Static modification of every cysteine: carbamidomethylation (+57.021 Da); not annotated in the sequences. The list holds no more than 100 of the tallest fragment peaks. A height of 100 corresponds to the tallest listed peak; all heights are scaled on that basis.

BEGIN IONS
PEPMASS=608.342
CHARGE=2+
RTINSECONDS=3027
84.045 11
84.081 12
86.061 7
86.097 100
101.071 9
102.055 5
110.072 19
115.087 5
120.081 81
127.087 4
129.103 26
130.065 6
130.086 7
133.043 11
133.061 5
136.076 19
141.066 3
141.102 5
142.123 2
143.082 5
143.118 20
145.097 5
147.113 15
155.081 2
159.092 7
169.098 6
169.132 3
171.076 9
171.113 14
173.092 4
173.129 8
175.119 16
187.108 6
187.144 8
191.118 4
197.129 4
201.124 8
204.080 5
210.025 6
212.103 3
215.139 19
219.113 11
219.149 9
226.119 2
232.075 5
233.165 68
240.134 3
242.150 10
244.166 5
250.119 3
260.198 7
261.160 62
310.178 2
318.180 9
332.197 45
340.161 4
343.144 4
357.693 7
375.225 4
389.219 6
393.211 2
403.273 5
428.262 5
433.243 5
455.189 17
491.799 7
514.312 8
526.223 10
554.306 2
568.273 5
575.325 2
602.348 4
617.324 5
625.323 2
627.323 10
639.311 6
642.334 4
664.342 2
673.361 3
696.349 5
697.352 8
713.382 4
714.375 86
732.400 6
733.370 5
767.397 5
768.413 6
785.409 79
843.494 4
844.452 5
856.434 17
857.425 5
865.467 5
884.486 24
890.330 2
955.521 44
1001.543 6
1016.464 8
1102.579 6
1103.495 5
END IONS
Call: LFAVAPNQN[Deamidated]LK (90%); alternatively LFAVAPNQ[Deamidated]NLK (5%)
Positional isomers that this scan does not fully resolve.
PTMs: deamidation on N9 | Bond coverage: 9 of 10 | Protein: Collagen alpha-2(VI) chain (COL6A2, P12110) | Location: 187-197 | Organism: Homo sapiens | Residues whose order the peaks leave open: N7-Q8
Peak identities for the leading candidate: immonium Q-NH3 84.045, immonium K-NH3 84.081, immonium L/I 86.097, immonium Q 101.071, immonium F 120.081, y1-H2O 129.103, y1-NH3 130.086, int(AP-CO) 141.102, int(AV-CO) 143.118, y1 147.113, int(AP) 169.098, int(AV) 171.113, int(FA-CO) 191.118, int(PN) 212.103, int(FA) 219.113, a2 233.165, int(AVA) 242.150, y2 260.198, b2 261.160, int(FAV) 318.180, b3 332.197, int(PNQ) 340.161, y6++ 357.693, y3 375.225, int(FAVA) 389.219, y7++ 393.211, int(PNQN[Deamidated]) 455.189, int(PNQN[Deamidated]L) 568.273, y5 617.324, y6-NH3 697.352, y6 714.375, y7 785.409, y8 884.486, y9 955.521, y10 1102.579

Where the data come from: Taxonomy: Homo sapiens. Sample conditions: material: lung tissue; clinical group: adjacent non-malignant lung tissue; method: nanoLC-MS/MS, Q Exactive Plus, data-dependent, label-free. Enzyme used for proteolysis: trypsin. Fragmentation | HCD.